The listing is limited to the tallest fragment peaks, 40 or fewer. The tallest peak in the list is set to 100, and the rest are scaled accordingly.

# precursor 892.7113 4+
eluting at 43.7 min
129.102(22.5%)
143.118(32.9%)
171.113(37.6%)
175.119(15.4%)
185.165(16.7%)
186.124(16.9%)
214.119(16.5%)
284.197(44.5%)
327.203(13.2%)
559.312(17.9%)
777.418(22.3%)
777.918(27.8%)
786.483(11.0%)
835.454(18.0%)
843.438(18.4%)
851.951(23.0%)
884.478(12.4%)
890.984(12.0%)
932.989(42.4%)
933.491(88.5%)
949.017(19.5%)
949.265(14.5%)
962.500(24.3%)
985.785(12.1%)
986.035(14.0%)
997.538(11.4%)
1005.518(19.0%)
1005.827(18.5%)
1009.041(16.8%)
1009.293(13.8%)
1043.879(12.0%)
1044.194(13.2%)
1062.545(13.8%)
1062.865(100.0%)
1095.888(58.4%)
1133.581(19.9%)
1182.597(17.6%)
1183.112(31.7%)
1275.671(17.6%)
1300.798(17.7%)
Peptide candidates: {"AVIVGDESTFGKGSVQQPVDIGQYLPFFAARDR": "strong"}
Modifications: none | Chemical formula: C161H247N43O49 | Calculated mass: 3566.8158 Da | Mass error: +0.1 ppm | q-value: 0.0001 | Neutral mass: 3566.816 Da | Stretches of unproven order: A1-V2, V4-K12, G13-Q17, P18-D20, I21-D32
Peak assignments: y16++ 13C (933.491), b3 (284.197), y16++ (932.989), b2 (171.113), a2 (143.118), y13++ 13C (777.918), y13++ (777.418), b17-H2O++ (843.438), y21++ (1182.597), y1 (175.119)

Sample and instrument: The origin of the sample is Akkermansia muciniphila ATCC BAA-835. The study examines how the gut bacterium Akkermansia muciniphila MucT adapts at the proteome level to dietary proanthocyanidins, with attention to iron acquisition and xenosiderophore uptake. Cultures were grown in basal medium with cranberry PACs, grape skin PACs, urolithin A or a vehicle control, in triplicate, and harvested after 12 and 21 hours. The sample: strain: MucT (ATCC BAA-835); material: cells; medium: basal medium; treatment: vehicle control; time: 12 h. The sample was digested using trypsin. Mass spectrometer Orbitrap Exploris 480, fragmentation HCD.